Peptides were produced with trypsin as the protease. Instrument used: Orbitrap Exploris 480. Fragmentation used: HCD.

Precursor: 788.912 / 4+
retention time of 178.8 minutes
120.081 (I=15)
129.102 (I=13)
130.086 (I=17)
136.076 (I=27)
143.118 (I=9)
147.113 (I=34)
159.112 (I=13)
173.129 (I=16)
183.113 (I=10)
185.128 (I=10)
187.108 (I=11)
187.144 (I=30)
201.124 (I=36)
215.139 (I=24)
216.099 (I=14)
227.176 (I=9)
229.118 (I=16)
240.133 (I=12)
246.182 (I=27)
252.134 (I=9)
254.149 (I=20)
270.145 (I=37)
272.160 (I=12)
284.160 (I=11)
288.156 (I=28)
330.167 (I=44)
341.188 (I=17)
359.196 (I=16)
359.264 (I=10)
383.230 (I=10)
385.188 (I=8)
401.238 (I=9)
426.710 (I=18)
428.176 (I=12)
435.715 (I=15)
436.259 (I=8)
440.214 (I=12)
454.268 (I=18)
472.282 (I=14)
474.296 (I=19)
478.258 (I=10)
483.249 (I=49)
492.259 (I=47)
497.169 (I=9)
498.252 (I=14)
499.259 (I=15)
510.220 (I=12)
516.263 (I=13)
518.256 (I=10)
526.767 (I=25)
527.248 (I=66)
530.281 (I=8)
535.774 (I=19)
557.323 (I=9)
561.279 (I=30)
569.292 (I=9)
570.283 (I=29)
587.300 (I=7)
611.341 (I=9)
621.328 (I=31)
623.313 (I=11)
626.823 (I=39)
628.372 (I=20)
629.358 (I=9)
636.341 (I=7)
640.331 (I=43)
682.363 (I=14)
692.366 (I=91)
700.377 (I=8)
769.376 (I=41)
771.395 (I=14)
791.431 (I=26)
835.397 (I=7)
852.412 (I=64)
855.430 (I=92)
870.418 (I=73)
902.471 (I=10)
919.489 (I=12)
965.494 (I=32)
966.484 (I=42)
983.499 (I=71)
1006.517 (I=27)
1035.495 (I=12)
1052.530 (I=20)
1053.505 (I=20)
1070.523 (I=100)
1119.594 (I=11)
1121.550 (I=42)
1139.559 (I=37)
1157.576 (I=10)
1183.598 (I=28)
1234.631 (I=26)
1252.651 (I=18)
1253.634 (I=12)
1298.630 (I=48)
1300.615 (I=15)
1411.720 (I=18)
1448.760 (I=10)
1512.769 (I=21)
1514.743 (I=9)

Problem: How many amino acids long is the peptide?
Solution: A total of 29 residues.

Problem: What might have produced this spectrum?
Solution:
#1 SPENVIETISSLLASVTLDLSQYAM[+15.9949]DIVK (prob. 0.99)

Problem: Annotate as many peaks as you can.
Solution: y1-H2O+ 129.102, y1-NH3+ 130.086, Y immonium 136.076, y1+ 147.113, internal SV-CO 159.112, internal IS-CO 173.129, internal IS-H2O 183.113, internal LA 185.128, internal SV 187.108, internal TI-CO 187.144, internal IS 201.124, internal TI 215.139, internal SQ 216.099, internal LL 227.176, internal LD 229.118, y2+ 246.182, internal LAS-H2O 254.149, internal ISS-H2O 270.145, internal LAS 272.160, internal ISS 288.156, internal TLD 330.167, internal ASVT 359.196, y3+ 359.264, internal ISSL 401.238, b4+ 428.176, internal PENV 440.214, y4+ 474.296, y8-H2O++ 483.249, internal YAM[+15.9949]D 497.169, b5-NH3+ 510.220, y9-H2O++ 526.767, b5+ 527.248, y5+ 621.328, b6-NH3+ 623.313, y6-CH4SO+ 628.372, b6+ 640.331, y6+ 692.366, b7+ 769.376, y7-CH4SO+ 791.431, b8-H2O+ 852.412, y7+ 855.430, b8+ 870.418, y8-CH4SO+ 919.489, b9-H2O+ 965.494, b9-NH3+ 966.484, b9+ 983.499, y9-CH4SO+ 1006.517, b10-H2O+ 1052.530, b10-NH3+ 1053.505, b10+ 1070.523, b11-H2O+ 1139.559, b11+ 1157.576, y10+ 1183.598, y11-CH4SO+ 1234.631, b12-H2O+ 1252.651, b12-NH3+ 1253.634, y11+ 1298.630, y12+ 1411.720, y13-CH4SO+ 1448.760, y13+ 1512.769

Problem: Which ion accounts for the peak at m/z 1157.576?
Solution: For m/z 1157.576, the assignment is b11+: the first 11 residues (SPENVIETISS), charge 1+.

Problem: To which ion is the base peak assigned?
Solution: m/z 1070.523 = b10+; the first 10 residues (SPENVIETIS), charge 1+.

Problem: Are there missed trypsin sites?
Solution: None present.

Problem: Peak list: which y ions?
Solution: y1, y2, y3, y4, y5, y6, y7, y10, y11, y12 and y13.